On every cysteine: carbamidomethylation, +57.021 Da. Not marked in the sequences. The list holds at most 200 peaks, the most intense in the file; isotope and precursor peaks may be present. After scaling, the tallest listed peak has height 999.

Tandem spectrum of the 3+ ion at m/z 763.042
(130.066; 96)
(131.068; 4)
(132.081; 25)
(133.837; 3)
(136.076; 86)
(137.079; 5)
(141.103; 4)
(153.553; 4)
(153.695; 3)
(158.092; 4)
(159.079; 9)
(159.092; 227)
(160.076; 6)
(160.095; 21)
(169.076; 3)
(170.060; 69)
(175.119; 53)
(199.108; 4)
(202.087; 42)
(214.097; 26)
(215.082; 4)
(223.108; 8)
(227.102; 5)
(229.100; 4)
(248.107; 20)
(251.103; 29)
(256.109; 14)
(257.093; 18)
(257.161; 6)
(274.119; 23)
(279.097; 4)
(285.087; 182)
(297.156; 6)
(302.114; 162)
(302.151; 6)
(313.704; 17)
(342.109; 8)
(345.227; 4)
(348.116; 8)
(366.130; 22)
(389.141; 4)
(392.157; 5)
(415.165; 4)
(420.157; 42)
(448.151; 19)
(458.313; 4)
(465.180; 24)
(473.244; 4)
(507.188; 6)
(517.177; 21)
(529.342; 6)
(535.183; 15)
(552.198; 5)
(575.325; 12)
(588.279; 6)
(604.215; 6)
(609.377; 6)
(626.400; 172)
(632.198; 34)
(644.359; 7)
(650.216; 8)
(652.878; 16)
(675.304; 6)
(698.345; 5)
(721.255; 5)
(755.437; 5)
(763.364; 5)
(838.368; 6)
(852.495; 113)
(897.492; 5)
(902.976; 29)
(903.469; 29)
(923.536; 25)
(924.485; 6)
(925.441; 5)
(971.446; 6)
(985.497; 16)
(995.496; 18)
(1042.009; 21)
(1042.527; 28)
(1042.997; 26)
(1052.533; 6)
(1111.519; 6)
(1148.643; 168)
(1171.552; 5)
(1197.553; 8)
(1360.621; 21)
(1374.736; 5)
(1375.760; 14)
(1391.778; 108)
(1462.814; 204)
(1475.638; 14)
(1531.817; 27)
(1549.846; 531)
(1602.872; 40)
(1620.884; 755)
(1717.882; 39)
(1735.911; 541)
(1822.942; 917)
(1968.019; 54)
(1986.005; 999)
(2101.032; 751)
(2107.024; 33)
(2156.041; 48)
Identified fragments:
175.119,y1
345.227,y3
458.313,y4
529.342,y5
626.400,y6
313.704,y6 2+
755.437,y7
852.495,y8
923.536,y9
1148.643,y11
652.878,y12 2+
1391.778,y13
1462.814,y14
1549.846,y15
1620.884,y16
1735.911,y17
1822.942,y18
1986.005,y19
2101.032,y20
302.114,b2
465.180,b3
158.092,y1-NH3
257.161,y2-NH3
609.377,y6-NH3
644.359,y12-NH3 2+
1602.872,y16-H2O
902.976,y18-H2O 2+
1042.009,y20-H2O 2+
274.119,a2
199.108,internal PE-CO
223.108,internal YS-CO
227.102,internal PE
251.103,internal YS
279.097,internal DY
297.156,internal PQA
366.130,internal DYS
136.076,imm Y
159.092,imm W
137.079,imm Y isotope
160.095,imm W isotope
First choice: WDYSDASASRPQAPEPALAVR (prob. 99%)
Modified residues: none
Chemical formula: C100H151N29O33
Theoretical neutral mass: 2286.1029 Da
Explained intensity: 84%
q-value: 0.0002
Protein: Serine/arginine repetitive matrix protein 2-like (LOC113508830, A0A7E5X5N9)
Taxon: Trichoplusia ni
Residues the ladder does not order: P11-Q12, A19-V20

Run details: The study covers Spodoptera frugiperda and Trichoplusia ni. Sample conditions: strain: High Five; material: cells; extract: tryptic peptides, high pH reversed-phase prefractionated; method: MaxQuant Andromeda peak list, HCD FTMS. The sample was digested using trypsin. Fragment m/z values are singly charged equivalents where a charge could be assigned, and as recorded otherwise.